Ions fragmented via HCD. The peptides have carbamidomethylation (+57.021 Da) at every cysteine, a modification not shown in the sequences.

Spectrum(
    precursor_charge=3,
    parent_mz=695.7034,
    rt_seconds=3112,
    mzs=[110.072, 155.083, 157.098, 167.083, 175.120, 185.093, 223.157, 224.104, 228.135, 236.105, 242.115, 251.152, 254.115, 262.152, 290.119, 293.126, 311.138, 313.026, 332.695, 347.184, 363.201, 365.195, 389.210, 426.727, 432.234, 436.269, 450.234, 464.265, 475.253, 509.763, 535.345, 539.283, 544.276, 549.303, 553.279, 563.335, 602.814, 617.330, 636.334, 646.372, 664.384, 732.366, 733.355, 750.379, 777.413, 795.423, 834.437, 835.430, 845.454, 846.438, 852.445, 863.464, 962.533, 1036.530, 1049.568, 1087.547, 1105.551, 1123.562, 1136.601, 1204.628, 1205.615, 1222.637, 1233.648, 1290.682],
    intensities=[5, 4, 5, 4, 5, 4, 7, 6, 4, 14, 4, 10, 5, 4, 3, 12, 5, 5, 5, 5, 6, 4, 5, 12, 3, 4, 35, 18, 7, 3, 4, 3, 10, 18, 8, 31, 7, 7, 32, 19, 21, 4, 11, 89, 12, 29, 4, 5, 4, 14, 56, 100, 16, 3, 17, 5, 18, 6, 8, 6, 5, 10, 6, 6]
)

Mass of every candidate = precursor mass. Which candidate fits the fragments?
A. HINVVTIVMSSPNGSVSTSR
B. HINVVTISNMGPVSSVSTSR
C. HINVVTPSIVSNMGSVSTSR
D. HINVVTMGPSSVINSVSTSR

Option D, HINVVTMGPSSVINSVSTSR.

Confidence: 99%
Fragment ions:
175.120	y1
262.152	y2
363.201	y3
450.234	y4
549.303	y5
636.334	y6
750.379	y7
863.464	y8
432.234	y8(2+)
962.533	y9
1049.568	y10
1136.601	y11
1233.648	y12
617.330	y12(2+)
1290.682	y13
251.152	b2
365.195	b3
464.265	b4
563.335	b5
664.384	b6
332.695	b6(2+)
795.423	b7
852.445	b8
426.727	b8(2+)
475.253	b9(2+)
1036.530	b10
1123.562	b11
1222.637	b12
732.366	y7-H2O
733.355	y7-NH3
845.454	y8-H2O
846.438	y8-NH3
347.184	b3-H2O
646.372	b6-H2O
777.413	b7-H2O
389.210	b7-H2O(2+)
834.437	b8-H2O
509.763	b10-H2O(2+)
1105.551	b11-H2O
553.279	b11-H2O(2+)
1204.628	b12-H2O
1205.615	b12-NH3
602.814	b12-H2O(2+)
223.157	a2
436.269	a4
155.083	int(GP)
157.098	int(PS-CO)
167.083	int(PS-H2O)
185.093	int(PS)
224.104	int(GPS-H2O)
228.135	int(IN)
242.115	int(GPS)
290.119	int(TMG)
110.072	immonium H